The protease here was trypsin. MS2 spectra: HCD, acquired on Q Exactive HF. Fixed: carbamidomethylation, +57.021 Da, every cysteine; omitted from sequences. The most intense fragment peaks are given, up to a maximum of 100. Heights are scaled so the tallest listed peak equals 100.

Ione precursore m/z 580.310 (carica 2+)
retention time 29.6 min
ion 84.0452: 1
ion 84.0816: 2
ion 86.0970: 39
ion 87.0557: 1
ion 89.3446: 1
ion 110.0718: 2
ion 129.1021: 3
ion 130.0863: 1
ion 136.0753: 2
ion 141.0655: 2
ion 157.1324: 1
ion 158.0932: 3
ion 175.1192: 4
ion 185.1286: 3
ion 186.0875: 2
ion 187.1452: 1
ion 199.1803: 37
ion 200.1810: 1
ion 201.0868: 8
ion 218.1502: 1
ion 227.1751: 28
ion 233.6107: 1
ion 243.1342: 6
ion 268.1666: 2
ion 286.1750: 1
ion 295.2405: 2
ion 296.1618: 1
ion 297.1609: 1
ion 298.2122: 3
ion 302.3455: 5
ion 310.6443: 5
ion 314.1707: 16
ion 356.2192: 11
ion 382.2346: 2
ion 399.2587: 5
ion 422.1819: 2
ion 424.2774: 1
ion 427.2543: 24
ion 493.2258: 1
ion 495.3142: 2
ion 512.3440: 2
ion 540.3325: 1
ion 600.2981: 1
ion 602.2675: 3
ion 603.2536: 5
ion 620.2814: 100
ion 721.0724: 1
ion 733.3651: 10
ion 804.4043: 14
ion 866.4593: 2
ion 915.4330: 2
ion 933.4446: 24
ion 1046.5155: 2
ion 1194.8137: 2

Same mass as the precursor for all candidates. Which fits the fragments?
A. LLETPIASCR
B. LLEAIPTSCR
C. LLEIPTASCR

B
For the b and y ions, the match counts are 8 for A, 10 for B and 8 for C.

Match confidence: 99%
Ion assignments:
| m/z | ion |
|---|---|
| 620.2814 | y5 |
| 86.0970 | immonium L/I |
| 199.1803 | a2 |
| 227.1751 | b2 |
| 933.4446 | y8 |
| 427.2543 | b4 |
| 314.1707 | int LEA |
| 804.4043 | y7 |
| 356.2192 | b3 |
| 733.3651 | y6 |
| 201.0868 | int EA |
| 243.1342 | int LE |
| 310.6443 | y5(2+) |
| 399.2587 | a4 |
| 603.2536 | y5-NH3 |
| 175.1192 | y1 |
| 158.0932 | y1-NH3 |
| 602.2675 | y5-H2O |
| 185.1286 | int AI |
| 422.1819 | y3 |
| 915.4330 | y8-H2O |
| 296.1618 | int LEA-H2O |
| 157.1324 | int AI-CO |
| 200.1810 | a2+i |
| 84.0452 | immonium E-H2O |